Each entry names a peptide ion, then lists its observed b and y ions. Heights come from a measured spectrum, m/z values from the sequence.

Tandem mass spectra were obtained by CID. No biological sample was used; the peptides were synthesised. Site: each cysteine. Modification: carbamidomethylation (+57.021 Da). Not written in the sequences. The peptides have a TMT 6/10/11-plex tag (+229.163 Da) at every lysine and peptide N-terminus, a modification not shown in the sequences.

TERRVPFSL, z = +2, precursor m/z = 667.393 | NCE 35
219.134	2	y2
331.218	9	b1
366.202	4	y3
386.735	8	b4++
436.269	6	b5++
437.767	19	y7++
460.260	83	b2
463.255	13	y4
484.796	2	b6++
502.288	2	y8++
558.330	25	b7++
562.324	9	y5
601.846	100	b8++
616.362	11	b3
718.425	13	y6
772.463	8	b4
871.531	6	b5
874.526	66	y7

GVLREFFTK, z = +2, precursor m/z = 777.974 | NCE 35
287.192	16	b1
376.276	100	y1
386.260	38	b2
392.748	1	b5++
477.323	49	y2
499.344	44	b3
528.806	20	y6++
539.816	6	b7++
585.348	25	y7++
590.340	22	b8++
624.392	45	y3
634.882	10	y8++
655.445	41	b4
771.460	75	y4
784.488	25	b5
900.503	75	y5
931.556	22	b6
1056.604	15	y6
1078.625	32	b7
1169.688	19	y7
1179.672	44	b8
1268.756	4	y8

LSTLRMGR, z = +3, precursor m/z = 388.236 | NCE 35
175.119	19	y1
232.140	28	y2
260.145	6	y4++
316.687	22	y5++
343.254	22	b1
363.181	100	y3
367.211	39	y6++
400.763	47	b5++
410.727	33	y7++
430.286	28	b2
466.283	14	b6++
494.794	47	b7++
519.282	6	y4
531.334	92	b3
644.418	14	b4

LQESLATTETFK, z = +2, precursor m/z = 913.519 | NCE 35
343.254	33	b1
376.276	39	y1
471.313	40	b2
523.344	34	y2
600.355	66	b3
624.392	72	y3
687.387	66	b4
753.434	31	y4
800.472	71	b5
854.482	57	y5
871.509	80	b6
955.530	88	y6
972.556	34	b7
1026.567	100	y7
1073.604	11	b8
1139.651	35	y8
1202.647	39	b9
1226.683	74	y9
1303.694	20	b10
1355.726	31	y10
1450.763	9	b11
1483.784	33	y11

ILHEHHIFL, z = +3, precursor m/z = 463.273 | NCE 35
279.170	27	y2
297.202	5	b3++
361.724	13	b4++
392.254	1	y3
398.211	2	y6++
430.253	4	b5++
456.338	4	b2
498.782	57	b6++
529.313	1	y4
555.325	100	b7++
593.397	3	b3
628.859	32	b8++
666.372	3	y5
722.440	2	b4
795.415	2	y6
859.499	2	b5

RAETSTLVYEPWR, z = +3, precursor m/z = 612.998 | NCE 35
175.119	2	y1
229.629	2	y3++
293.679	8	b3++
294.150	2	y4++
344.203	4	b4++
361.198	4	y2
375.682	2	y5++
386.271	3	b1
387.719	3	b5++
425.216	3	y6++
438.243	23	b6++
457.308	5	b2
458.251	73	y3
481.758	4	y7++
494.785	83	b7++
532.282	6	y8++
544.319	100	b8++
575.798	6	y9++
586.351	15	b3
587.294	30	y4
625.851	26	b9++
687.399	4	b4
690.843	60	y11++
738.898	17	b11++
750.357	65	y5
774.431	3	b5
831.938	14	b12++
849.425	33	y6
875.478	8	b6
962.509	7	y7
988.562	10	b7
1063.557	3	y8
1087.631	9	b8
1150.589	1	y9
1251.637	2	y10
1379.737	1	b10
1380.679	2	y11

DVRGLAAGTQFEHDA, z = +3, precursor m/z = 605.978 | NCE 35
300.687	2	b3++
342.141	6	y3
345.197	16	b1
385.740	1	b5++
421.258	2	b6++
456.777	2	b7++
471.183	2	y4
485.288	1	b8++
523.731	2	y10++
535.811	3	b9++
580.273	1	y11++
599.841	4	b10++
618.252	1	y5
673.375	21	b11++
736.368	24	y14++
737.896	100	b12++
806.426	5	b13++
904.380	1	y8

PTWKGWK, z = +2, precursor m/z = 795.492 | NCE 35
327.223	2	b1
376.276	52	y1
428.271	24	b2
486.308	19	b4++
488.821	9	y4++
514.818	5	b5++
562.355	24	y2
581.860	30	y5++
607.858	22	b6++
614.350	27	b3
619.377	100	y3
632.384	2	y6++
971.608	72	b4
976.634	62	y4
1028.629	27	b5
1162.714	41	y5
1214.709	52	b6
1263.761	17	y6

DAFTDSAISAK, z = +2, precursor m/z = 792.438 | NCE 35
345.197	28	b1
359.737	2	y5++
376.276	28	y1
416.234	19	b2
447.313	18	y2
460.766	1	y7++
534.345	47	y3
563.303	23	b3
620.343	5	y10++
647.429	32	y4
664.350	13	b4
718.466	15	y5
779.377	100	b5
805.498	91	y6
866.409	14	b6
920.525	22	y7
937.446	28	b7
1021.573	28	y8
1050.531	31	b8
1137.562	12	b9
1168.641	16	y9
1208.600	8	b10
1239.678	20	y10